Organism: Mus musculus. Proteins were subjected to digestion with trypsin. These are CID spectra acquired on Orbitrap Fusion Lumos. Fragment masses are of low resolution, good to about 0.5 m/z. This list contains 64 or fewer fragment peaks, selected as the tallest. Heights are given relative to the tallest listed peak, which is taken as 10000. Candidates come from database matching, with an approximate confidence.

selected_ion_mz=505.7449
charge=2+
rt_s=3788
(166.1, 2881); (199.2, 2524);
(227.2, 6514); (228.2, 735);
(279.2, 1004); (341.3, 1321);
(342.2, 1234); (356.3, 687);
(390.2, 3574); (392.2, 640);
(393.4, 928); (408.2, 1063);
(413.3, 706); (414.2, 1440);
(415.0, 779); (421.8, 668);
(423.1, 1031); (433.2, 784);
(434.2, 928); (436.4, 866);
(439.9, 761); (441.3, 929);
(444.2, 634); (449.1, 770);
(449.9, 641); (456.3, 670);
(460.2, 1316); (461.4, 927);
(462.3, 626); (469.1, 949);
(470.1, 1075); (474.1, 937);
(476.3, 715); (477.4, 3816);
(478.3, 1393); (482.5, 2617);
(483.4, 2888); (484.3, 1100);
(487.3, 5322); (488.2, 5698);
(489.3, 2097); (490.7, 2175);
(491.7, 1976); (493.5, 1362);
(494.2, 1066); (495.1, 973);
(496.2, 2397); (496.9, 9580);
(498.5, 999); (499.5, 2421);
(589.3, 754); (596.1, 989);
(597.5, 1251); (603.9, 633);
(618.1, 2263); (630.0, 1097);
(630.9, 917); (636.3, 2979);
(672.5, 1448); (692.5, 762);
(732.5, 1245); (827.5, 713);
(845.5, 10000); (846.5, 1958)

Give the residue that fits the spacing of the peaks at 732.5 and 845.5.
Gap 113.0: leucine or isoleucine (L/I), residue mass 113.1.

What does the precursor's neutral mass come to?
Mass (neutral) 1009.475 Da, computed as (m/z − 1.00728) × 2.

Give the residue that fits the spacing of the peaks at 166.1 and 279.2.
They sit 113.1 apart, and that matches leucine or isoleucine (L/I) (residue mass 113.1).

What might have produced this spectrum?
EPYSGPTLF, probability 98%

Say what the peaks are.
166.1 -> y_1; 199.2 -> a_2; 227.2 -> b_2; 279.2 -> y_2; 390.2 -> b_3; 477.4 -> y_4; 478.3 -> y_4 13C; 496.9 -> precursor-H2O^2; 732.5 -> b_7; 827.5 -> b_8-H2O; 845.5 -> b_8; 846.5 -> b_8 13C

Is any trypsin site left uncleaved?
It has none.